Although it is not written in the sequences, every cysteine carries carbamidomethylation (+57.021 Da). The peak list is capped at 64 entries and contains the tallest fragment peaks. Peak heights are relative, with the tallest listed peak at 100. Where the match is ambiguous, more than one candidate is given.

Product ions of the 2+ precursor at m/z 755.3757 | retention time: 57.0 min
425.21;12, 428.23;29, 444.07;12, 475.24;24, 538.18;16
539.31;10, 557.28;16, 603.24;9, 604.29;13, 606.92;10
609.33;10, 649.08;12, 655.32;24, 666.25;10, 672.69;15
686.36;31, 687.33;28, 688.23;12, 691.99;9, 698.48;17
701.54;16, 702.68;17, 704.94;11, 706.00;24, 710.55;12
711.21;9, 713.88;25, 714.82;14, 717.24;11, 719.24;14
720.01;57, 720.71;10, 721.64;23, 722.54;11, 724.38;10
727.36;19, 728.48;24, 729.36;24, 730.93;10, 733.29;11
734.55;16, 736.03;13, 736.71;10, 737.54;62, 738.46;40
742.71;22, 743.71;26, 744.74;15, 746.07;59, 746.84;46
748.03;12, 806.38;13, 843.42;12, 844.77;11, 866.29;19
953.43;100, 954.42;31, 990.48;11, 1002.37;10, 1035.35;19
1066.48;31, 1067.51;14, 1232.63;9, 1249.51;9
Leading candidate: LSDQLSDFETLNK
Confidence: 0.99
Not ruled out: nothing close
Modifications: none
Mass error: +0.7 ppm
Share of listed intensity explained: 30%
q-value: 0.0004
Neutral mass: 1508.737 Da
Order not shown by the fragments: L1-S2, D3-Q4, D7-F8, T10-L11, N12-K13
Interpreted peaks:
475.24 y4
604.29 y5
866.29 y7
953.43 y8
1066.48 y9
655.32 y11^2+
444.07 b4
557.28 b5
1035.35 b9
1249.51 b11
733.29 y6-H2O
746.07 p-H2O^2+
954.42 y8 iso1
1067.51 y9 iso1

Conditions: Cleaved with trypsin. These are CID spectra. The fragment scans are low resolution (about ±0.5 m/z).